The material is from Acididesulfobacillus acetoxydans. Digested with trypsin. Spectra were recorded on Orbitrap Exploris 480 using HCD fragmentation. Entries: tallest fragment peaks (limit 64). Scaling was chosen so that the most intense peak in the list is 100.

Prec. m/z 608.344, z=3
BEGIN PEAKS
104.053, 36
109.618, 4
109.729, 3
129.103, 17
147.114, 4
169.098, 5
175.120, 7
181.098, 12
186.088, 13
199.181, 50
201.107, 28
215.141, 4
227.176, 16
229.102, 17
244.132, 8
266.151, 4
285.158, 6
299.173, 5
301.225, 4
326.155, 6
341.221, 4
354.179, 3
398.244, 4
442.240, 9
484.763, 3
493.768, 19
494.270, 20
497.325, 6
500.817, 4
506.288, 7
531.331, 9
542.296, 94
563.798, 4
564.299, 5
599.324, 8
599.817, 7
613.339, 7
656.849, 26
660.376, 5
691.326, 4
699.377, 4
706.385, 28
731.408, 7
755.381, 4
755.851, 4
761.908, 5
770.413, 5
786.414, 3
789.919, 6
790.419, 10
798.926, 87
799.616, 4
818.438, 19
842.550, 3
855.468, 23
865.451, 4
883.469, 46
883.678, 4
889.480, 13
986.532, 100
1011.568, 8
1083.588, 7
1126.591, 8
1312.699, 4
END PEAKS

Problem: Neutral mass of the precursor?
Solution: Taking the proton mass 1.00728 off the m/z and then multiplying by 3 gives 1822.010 Da.

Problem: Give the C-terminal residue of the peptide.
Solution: Lysine (K).

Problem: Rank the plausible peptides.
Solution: LLGQVSVDKPSSDRPPK 99%

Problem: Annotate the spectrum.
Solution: 147.114: y1, 341.221: y3, 497.325: y4, 699.377: y6, 786.414: y7, 883.469: y8, 442.240: y8^2+, 1011.568: y9, 506.288: y9^2+, 1126.591: y10, 563.798: y10^2+, 613.339: y11^2+, 1312.699: y12, 656.849: y12^2+, 706.385: y13^2+, 770.413: y14^2+, 798.926: y15^2+, 855.468: y16^2+, 227.176: b2, 790.419: b15^2+, 129.103: y1-H2O, 865.451: y8-H2O, 761.908: y14-NH3^2+, 789.919: y15-H2O^2+, 199.181: a2, 186.088: internal GQ, 244.132: internal DK, 285.158: internal GQV, 299.173: internal LGQ, 398.244: internal LGQV, 564.299: y10^2+ 13C
Likely co-fragmented peptide: MPPASAEGTVVR, 2+, precursor 607.82. Ions: 175.120: y1, 229.102: b2, 326.155: b3, 531.331: y5, 660.376: y6, 731.408: y7, 818.438: y8, 889.480: y9, 986.532: y10, 1083.588: y11